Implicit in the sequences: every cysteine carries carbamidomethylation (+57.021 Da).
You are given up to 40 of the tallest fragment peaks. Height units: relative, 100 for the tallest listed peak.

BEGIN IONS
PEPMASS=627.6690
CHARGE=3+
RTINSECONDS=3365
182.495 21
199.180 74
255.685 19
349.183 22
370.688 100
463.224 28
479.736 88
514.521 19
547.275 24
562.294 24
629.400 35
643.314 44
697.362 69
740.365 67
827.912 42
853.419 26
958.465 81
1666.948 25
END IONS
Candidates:
1. LLPTQK[GG]QPGGGQVNSSR (good, 90%)
Mods: a diglycine remnant of ubiquitin on K6
Chemical formula: C78H133N27O27
Calculated monoisotopic mass: 1879.9864 Da
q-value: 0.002
Protein: mRNA decay activator protein ZFP36L1 (ZFP36L1, Q07352)
Location: 98-114
Measured neutral mass: 1879.985 Da
Peak identities:
mz,ion
199.180,a2
349.183,y3
463.224,y4
479.736,y10^2
562.294,y5
697.362,internal PTQK[GG]Q
827.912,y15^2
958.465,y10

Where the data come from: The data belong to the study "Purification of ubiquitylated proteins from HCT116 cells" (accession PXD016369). Biological source: Homo sapiens. Sample details: strain: HCT116; material: cells; health: colon carcinoma; treatment: untreated; dose: 0 M; time: 0 min; extract: di-Gly peptide enrichment of TUBE-captured ubiquitylated proteins. The proteins underwent trypsin digestion. For these measurements the instrument was Q Exactive.